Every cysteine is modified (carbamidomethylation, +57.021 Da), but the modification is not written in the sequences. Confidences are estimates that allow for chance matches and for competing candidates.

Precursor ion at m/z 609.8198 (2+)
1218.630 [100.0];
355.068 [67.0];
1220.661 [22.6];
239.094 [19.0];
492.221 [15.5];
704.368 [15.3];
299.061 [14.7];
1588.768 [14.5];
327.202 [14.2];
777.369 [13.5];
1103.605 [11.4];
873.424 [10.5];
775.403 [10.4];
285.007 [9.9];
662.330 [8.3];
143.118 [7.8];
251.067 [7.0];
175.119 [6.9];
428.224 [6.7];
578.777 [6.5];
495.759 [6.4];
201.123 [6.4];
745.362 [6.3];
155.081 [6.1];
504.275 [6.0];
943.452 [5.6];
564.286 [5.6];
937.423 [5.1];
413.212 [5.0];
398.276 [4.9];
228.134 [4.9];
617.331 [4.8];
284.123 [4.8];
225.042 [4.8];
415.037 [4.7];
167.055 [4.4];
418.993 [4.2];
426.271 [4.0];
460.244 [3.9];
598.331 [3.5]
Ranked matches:
- DIAK[Methyl]ASDEVTR - 0.40
- none of these - 0.60
Labelled peaks:
1218.630 [100.0] [precursor];
355.068 [67.0] [?];
1220.661 [22.6] [?];
239.094 [19.0] [?];
492.221 [15.5] [?];
704.368 [15.3] [?];
299.061 [14.7] [?];
1588.768 [14.5] [?];
327.202 [14.2] [?];
777.369 [13.5] [y(7)];
1103.605 [11.4] [y(10)];
873.424 [10.5] [?];
775.403 [10.4] [?];
285.007 [9.9] [?];
662.330 [8.3] [?];
143.118 [7.8] [?];
251.067 [7.0] [?];
175.119 [6.9] [y(1)];
428.224 [6.7] [?];
578.777 [6.5] [?];
495.759 [6.4] [y(9)^2+];
201.123 [6.4] [a(2)];
745.362 [6.3] [?];
155.081 [6.1] [?];
504.275 [6.0] [y(4)];
943.452 [5.6] [?];
564.286 [5.6] [?];
937.423 [5.1] [?];
413.212 [5.0] [?];
398.276 [4.9] [?];
228.134 [4.9] [?];
617.331 [4.8] [?];
284.123 [4.8] [?];
225.042 [4.8] [?];
415.037 [4.7] [?];
167.055 [4.4] [?];
418.993 [4.2] [?];
426.271 [4.0] [?];
460.244 [3.9] [y(8)^2+];
598.331 [3.5] [?]

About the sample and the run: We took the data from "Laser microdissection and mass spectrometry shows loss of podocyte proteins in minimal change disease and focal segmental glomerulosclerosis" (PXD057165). Sample species: Homo sapiens. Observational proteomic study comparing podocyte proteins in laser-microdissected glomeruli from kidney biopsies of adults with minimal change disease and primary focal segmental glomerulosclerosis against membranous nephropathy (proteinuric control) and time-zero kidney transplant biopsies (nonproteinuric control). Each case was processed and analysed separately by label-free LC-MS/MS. Recorded for this sample: material: kidney glomeruli (laser-microdissected, FFPE biopsy); clinical group: membranous nephropathy. Proteolysis: trypsin. Measurements were performed with Q Exactive as the instrument.